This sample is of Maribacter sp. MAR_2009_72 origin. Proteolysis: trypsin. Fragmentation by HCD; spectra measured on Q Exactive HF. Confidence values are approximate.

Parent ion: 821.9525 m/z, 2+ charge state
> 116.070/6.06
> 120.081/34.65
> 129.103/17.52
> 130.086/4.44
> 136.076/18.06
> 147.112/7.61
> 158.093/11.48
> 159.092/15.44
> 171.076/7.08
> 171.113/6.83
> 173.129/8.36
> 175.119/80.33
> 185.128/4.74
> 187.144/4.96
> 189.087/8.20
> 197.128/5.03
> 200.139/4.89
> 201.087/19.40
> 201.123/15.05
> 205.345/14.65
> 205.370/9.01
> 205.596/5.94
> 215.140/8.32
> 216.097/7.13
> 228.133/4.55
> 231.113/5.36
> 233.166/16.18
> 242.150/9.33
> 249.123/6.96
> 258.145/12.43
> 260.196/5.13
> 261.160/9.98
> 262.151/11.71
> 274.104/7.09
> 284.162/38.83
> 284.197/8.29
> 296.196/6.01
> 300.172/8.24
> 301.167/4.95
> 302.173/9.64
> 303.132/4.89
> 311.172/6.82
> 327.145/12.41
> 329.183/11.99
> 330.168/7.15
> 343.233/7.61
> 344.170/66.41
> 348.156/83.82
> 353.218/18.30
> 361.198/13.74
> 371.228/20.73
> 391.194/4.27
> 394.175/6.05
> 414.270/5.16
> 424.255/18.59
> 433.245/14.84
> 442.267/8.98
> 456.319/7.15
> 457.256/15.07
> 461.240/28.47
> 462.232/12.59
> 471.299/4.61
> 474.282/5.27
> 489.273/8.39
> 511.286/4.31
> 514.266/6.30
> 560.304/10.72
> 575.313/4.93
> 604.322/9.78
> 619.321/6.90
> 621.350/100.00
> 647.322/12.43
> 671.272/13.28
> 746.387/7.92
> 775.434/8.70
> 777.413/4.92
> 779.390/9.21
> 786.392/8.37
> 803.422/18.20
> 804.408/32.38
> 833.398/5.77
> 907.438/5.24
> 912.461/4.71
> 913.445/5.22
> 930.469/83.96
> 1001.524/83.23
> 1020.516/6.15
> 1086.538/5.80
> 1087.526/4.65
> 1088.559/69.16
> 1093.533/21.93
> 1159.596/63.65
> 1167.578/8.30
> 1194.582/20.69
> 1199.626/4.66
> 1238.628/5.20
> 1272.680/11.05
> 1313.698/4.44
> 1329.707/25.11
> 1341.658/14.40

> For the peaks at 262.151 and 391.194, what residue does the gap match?
The spacing of 129.043 matches glutamate (E), whose residue mass is 129.043.

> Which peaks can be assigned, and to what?
175.119 y1
262.151 y2
391.194 y3
462.232 y4
575.313 y5
775.434 y7
1001.524 y9
1088.559 y10
1159.596 y11
1272.680 y12
1329.707 y13
201.123 b2
371.228 b4
158.093 y1-NH3
296.196 b3-H2O
353.218 b4-H2O
173.129 a2
343.233 a4
242.150 internal-GLA
258.145 internal-SIG
284.197 internal-IGL
329.183 internal-GLAS
330.168 internal-ESI

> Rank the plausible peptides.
{"ISIGLASPESILAESR": 0.99}

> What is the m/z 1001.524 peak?
Ion y9 is the peak at m/z 1001.524: the last 9 residues (PESILAESR), charge 1+.